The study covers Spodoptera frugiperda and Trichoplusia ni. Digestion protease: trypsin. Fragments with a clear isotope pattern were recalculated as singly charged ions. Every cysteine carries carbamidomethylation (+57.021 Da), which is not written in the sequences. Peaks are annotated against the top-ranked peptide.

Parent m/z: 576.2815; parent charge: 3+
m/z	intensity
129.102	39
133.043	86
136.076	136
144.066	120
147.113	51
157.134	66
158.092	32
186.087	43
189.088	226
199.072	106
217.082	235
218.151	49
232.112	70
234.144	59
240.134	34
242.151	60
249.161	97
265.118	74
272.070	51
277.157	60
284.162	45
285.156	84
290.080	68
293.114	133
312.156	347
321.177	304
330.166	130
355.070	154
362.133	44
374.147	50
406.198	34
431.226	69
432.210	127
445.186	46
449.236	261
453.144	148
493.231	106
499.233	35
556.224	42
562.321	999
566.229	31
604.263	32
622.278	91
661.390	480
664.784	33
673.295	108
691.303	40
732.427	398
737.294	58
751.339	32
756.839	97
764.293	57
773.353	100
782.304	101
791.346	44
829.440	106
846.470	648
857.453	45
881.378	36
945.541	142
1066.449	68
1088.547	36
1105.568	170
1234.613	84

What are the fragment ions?
y1-H2O = 129.102 | imm(C(cam)) = 133.043 | imm(Y) = 136.076 | y1 = 147.113 | NA-CO internal = 158.092 | NA internal = 186.087 | a2 = 189.088 | b2-H2O = 199.072 | b2 = 217.082 | y2 = 234.144 | LQ internal = 242.151 | LY-CO internal = 249.161 | YE-CO internal = 265.118 | EC-H2O internal = 272.070 | LY internal = 277.157 | VNA internal = 285.156 | EC internal = 290.080 | YE internal = 293.114 | b3-H2O = 312.156 | y3 = 321.177 | b3 = 330.166 | CVN internal = 374.147 | LYE internal = 406.198 | y4-H2O = 431.226 | y4-NH3 = 432.210 | CVNA internal = 445.186 | y4 = 449.236 | YEC internal = 453.144 | b4 = 493.231 | y5 = 562.321 | LYEC internal = 566.229 | b5-H2O = 604.263 | b5 = 622.278 | y6 = 661.390 | y7 = 732.427 | b6-H2O = 764.293 | b6 = 782.304 | y8-NH3 = 829.440 | y8 = 846.470 | b7 = 881.378 | y9 = 945.541 | b9 = 1066.449 | y10-NH3 = 1088.547 | y10 = 1105.568 | y11 = 1234.613

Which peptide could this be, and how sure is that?
1. DTLYECVNAVLQSSK (prob. 0.99)

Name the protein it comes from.
Large ribosomal subunit protein uL1 (LOC113492909, A0A7E5VDT0, Trichoplusia ni), residues 8 to 22.